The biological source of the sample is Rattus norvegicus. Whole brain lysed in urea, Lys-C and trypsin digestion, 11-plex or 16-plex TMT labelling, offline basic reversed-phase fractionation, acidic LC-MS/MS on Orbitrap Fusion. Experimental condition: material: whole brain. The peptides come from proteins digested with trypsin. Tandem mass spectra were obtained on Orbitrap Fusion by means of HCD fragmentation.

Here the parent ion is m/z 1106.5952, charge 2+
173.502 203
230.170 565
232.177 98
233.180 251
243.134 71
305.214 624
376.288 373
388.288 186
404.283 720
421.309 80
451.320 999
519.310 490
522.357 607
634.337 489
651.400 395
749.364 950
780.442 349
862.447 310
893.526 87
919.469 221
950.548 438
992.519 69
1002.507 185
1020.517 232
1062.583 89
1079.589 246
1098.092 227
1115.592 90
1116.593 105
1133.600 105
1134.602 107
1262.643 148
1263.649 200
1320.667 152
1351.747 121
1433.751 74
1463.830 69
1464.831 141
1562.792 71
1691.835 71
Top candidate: (tmtpro)-VDDDLGTIEGLEEAK(tmtpro) 99%
Modified residues: a TMTpro tag on the N-terminus and a TMTpro tag on K15
Elemental formula: C83[13C]14H160N18[15N]4O35
Calculated monoisotopic mass: 2211.1768 Da
Protein: Myosin-10 (Myh10, Q9JLT0)
Species: Rattus norvegicus
Precursor neutral mass: 2211.176 Da
Stretches of unproven order: none
Ions assigned:
  451.320 y1
  749.364 b4
  404.283 b1
  305.214 intact tag
  522.357 y2
  519.310 b2
  634.337 b3
  950.548 y6
  651.400 y3
  376.288 a1
  780.442 y4
  862.447 b5
  1079.589 y7
  1020.517 b7
  1098.092 parent-NH3++
  919.469 b6
  1263.649 b9 isotope
  1002.507 b7-H2O
  1262.643 b9
  1134.602 b8 isotope
  1116.593 b8-H2O isotope
  1133.600 b8
  1115.592 b8-H2O
  893.526 y5
  243.134 int. IE
  992.519 a7
  1463.830 y11